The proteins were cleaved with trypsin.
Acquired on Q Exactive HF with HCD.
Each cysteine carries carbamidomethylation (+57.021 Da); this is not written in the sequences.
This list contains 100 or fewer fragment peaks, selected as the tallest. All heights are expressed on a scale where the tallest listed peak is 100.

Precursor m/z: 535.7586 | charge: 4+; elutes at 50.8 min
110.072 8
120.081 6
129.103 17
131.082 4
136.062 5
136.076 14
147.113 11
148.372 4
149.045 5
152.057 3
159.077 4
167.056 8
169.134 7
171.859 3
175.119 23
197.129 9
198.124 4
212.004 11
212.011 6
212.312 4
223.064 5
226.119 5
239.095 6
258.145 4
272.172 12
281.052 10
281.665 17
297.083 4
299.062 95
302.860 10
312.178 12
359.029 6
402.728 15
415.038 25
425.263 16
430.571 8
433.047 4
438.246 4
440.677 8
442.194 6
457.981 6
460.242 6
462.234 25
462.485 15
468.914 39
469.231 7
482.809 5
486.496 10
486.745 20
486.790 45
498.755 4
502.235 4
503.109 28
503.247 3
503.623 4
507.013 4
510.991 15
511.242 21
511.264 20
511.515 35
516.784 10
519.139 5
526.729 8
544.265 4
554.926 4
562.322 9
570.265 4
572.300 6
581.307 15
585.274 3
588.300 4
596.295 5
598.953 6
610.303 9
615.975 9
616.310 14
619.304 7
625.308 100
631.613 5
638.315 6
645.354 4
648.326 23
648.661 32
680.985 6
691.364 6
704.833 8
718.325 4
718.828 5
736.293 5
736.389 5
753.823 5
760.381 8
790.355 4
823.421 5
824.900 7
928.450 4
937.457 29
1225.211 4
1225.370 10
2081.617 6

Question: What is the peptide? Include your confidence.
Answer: {"VPS[Phospho]KEDDKEIDLEHLHR": "99%"}

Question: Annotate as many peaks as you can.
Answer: y11³⁺ 468.914 | parent-H3PO4⁴⁺+i 511.515 | y1 175.119 | y16⁴⁺+i 511.242 | parent-H3PO4⁴⁺ 511.264 | y4²⁺ 281.665 | y3 425.263 | y6²⁺ 402.728 | y9²⁺ 581.307 | y16⁴⁺ 510.991 | y2 312.178 | y8²⁺ 516.784 | b2 197.129 | y4 562.322 | Imm-H 110.072 | y10³⁺ 430.571 | y12²⁺ 760.381 | y13²⁺ 824.900 | a2 169.134 | y7²⁺ 460.242 | y5 691.364 | y16³⁺ 680.985 | b6-H3PO4 638.315 | y9-H2O²⁺ 572.300 | b6 736.293 | y10²⁺ 645.354